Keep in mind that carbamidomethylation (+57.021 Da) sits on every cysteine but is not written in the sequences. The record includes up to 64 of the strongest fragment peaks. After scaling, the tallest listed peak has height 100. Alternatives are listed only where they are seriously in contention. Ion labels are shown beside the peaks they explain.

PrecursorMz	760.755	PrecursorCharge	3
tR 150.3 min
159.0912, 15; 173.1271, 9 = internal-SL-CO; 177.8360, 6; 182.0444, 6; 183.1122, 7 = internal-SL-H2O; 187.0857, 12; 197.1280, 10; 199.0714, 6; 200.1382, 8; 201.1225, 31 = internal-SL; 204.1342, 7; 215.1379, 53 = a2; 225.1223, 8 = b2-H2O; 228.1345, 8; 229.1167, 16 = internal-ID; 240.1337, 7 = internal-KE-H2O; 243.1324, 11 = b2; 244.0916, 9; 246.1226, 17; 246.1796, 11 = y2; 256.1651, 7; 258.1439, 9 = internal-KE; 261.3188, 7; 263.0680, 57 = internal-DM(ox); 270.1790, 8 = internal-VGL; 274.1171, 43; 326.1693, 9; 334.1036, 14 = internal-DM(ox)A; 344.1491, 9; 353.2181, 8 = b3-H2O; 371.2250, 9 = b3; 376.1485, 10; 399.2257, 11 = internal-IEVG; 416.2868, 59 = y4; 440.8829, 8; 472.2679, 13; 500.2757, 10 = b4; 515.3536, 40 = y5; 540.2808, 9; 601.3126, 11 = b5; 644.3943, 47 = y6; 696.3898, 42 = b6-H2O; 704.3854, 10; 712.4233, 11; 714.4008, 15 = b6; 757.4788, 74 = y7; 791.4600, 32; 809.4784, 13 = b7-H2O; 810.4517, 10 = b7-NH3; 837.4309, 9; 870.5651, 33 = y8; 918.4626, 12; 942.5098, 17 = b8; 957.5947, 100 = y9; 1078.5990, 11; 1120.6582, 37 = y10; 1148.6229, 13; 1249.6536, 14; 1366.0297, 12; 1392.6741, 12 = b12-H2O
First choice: EIKETLIDM(ox)AYSLIEVGLVK
P(correct): 99%
Modifications: oxidation on M9; Chemical formula: C103H174N22O33S; Monoisotopic mass: 2279.2334 Da; Matched intensity: 70%; Cleavages seen: 14 of 19; Residues the ladder does not order: E1-I2, I7-D8, M9-A10, G17-L18, V19-K20

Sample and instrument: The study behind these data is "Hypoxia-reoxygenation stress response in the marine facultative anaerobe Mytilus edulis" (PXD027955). Sample species: Mytilus edulis. Conditions of this sample: material: digestive gland mitochondria; extract: phosphoprotein enrichment; treatment: hypoxia-reoxygenation (10 min anoxia, 15 min reoxygenation). Peptides were generated by digestion with trypsin. MS/MS acquired on Q Exactive.